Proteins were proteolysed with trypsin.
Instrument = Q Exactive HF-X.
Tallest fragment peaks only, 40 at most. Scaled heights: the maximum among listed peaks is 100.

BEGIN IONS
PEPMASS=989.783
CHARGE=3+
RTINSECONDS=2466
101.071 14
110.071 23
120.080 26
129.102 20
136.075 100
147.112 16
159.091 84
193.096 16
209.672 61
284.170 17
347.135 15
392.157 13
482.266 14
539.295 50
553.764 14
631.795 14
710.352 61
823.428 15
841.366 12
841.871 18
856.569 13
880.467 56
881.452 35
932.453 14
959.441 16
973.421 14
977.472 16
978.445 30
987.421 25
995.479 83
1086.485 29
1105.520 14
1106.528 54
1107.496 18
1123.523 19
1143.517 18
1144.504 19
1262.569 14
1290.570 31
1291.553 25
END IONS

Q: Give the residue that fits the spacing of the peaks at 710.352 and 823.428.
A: The separation is 113.076, consistent with leucine or isoleucine (L/I) at residue mass 113.084.

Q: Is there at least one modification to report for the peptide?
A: Yes: deamidation on N18.

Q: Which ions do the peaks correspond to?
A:
m/z 147.112: y1 +K
m/z 284.170: y2 +H
m/z 482.266: y4 +PT
m/z 539.295: y5 +G
m/z 710.352: y7 +GN
m/z 823.428: y8 +I
m/z 880.467: y9 +G
m/z 995.479: y10 +N[Deamidated]
m/z 1123.523: y11 +Q
m/z 1262.569: y23²⁺
m/z 987.421: b8
m/z 1086.485: b9 +V
m/z 1143.517: b10 +G
m/z 1290.570: b11 +F
m/z 841.366: b15²⁺
m/z 129.102: y1-H2O
m/z 977.472: y10-H2O
m/z 978.445: y10-NH3
m/z 1105.520: y11-H2O
m/z 1106.528: y11-NH3
m/z 553.764: y11-NH3²⁺
m/z 101.071: imm. Q
m/z 110.071: imm. H
m/z 120.080: imm. F
m/z 136.075: imm. Y
m/z 159.091: imm. W
m/z 841.871: b15²⁺ iso1

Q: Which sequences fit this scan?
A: LGWSQYHDVGFYGNGYQN[Deamidated]GIGNGPTHK
ID confidence: 0.90

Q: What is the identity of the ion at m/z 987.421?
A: You are looking at b8 at m/z 987.421, which corresponds to the first 8 residues (LGWSQYHD), charge 1+.

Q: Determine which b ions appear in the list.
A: b8, b9, b10, b11 and b15.

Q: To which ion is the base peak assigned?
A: Identity of m/z 136.075: imm. Y - the immonium ion of tyrosine.